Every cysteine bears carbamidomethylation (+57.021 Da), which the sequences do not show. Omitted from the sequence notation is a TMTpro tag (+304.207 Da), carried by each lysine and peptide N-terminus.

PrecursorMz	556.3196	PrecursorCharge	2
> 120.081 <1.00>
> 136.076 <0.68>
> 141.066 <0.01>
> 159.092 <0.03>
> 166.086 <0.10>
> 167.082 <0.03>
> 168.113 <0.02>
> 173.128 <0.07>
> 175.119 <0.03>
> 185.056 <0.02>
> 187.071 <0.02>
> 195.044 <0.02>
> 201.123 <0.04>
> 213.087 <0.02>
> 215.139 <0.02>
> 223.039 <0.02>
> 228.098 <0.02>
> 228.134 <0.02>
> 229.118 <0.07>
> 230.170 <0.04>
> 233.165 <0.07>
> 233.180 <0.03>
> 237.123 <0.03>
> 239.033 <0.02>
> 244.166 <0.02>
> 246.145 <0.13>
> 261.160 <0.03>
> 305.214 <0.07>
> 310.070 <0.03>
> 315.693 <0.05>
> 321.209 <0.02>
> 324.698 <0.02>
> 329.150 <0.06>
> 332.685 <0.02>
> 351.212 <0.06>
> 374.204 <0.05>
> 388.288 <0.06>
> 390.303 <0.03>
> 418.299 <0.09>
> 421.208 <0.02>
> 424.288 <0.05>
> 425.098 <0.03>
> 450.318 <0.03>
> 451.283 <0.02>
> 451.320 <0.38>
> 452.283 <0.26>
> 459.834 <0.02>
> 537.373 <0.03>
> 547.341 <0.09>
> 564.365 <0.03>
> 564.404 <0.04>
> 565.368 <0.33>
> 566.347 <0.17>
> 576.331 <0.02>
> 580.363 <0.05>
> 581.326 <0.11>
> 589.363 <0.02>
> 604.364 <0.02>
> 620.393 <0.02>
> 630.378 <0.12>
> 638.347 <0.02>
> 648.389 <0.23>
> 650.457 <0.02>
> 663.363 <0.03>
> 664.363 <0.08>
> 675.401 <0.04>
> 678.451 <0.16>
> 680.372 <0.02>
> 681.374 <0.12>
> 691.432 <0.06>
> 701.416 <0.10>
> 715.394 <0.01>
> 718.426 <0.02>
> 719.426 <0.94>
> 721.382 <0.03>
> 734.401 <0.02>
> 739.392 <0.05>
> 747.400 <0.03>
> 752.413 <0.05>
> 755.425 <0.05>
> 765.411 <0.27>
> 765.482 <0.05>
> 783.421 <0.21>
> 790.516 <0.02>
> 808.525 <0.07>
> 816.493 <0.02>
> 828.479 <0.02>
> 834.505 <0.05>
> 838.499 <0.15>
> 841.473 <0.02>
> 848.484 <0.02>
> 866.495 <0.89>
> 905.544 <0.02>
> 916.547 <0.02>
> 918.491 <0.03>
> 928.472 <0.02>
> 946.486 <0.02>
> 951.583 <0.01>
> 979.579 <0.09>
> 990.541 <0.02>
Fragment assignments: 246.15 y2 +LN, 418.30 b1 +L, 547.34 b2 +E, 648.39 b3 +T, 719.43 b4 +A, 866.50 b5 +F, 979.58 b6 +L, 228.13 y2-H2O, 229.12 y2-NH3, 630.38 b3-H2O, 701.42 b4-H2O, 848.48 b5-H2O, 390.30 a1, 620.39 a3, 691.43 a4, 838.50 a5, 951.58 a6, 233.17 internal-FL-CO, 261.16 internal-FL, 120.08 imm. F, 305.21 intact tag
What it could be:
- LETAFLN (0.95)
Modified residues: only the fixed ones
Elemental formula: C45[13C]7H83N9[15N]2O15
Precursor error: +0.1 ppm
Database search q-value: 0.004
Source protein: Ubiquitin-protein ligase E3A (Ube3a, O08759)
Cleavage: one end was not made by the enzyme

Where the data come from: The material is from Mus musculus. Conditions of this sample: extract: streptavidin-enriched biotinylated proteins; fraction: fraction 5. Enzyme: trypsin. The spectra were recorded with HCD fragmentation.